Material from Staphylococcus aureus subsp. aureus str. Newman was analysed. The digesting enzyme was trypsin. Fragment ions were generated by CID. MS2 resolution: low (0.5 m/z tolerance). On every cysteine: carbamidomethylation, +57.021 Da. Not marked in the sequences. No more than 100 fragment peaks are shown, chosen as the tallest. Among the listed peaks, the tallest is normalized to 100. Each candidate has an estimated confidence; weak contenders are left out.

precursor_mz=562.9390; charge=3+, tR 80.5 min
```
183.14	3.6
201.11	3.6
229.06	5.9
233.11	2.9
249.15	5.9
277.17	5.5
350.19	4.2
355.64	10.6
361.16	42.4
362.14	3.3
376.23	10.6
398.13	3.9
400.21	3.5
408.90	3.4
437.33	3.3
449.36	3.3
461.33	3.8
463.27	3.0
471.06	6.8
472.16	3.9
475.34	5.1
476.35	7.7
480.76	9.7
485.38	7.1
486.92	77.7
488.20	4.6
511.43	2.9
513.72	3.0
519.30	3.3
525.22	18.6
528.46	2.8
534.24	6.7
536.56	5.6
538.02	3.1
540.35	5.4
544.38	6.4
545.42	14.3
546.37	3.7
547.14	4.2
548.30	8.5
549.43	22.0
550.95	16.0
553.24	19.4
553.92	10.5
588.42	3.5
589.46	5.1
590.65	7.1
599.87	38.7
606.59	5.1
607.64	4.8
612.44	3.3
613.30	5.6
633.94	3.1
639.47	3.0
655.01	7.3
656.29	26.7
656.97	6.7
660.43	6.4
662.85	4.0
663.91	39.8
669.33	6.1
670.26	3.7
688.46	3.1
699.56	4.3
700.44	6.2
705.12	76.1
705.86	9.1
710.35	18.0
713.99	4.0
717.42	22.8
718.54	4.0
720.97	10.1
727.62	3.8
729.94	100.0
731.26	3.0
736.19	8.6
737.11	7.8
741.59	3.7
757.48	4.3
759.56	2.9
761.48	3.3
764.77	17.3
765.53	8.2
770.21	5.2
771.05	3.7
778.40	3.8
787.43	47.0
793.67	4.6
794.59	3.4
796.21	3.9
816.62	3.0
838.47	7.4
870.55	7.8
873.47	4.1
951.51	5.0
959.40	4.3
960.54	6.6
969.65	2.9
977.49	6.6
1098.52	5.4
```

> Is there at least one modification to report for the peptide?
The answer is no.

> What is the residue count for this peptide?
A total of 13 residues.

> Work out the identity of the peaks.
361.16 = y2 | 476.35 = y3 | 613.30 = y4 | 710.35 = y5 | 873.47 = y6 | 960.54 = y7 | 480.76 = y7++ | 549.43 = y8++ | 599.87 = y9++ | 656.29 = y10++ | 729.94 = y11++ | 486.92 = y11+++ | 787.43 = y12++ | 525.22 = y12+++ | 229.06 = b2 | 376.23 = b3 | 977.49 = b8 | 663.91 = b11++ | 720.97 = y11-H2O++ | 201.11 = a2 | 362.14 = y2 13C

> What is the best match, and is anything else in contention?
LDFITHSYPHDWR
P(correct): 0.99
Also possible: n/a

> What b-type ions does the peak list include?
b2, b3, b8 and b11.

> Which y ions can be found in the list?
y2, y3, y4, y5, y6, y7, y8, y9, y10, y11 and y12.

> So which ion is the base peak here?
m/z 729.94 corresponds to y11++, i.e. the last 11 residues (FITHSYPHDWR), charge 2+.

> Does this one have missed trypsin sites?
There are none.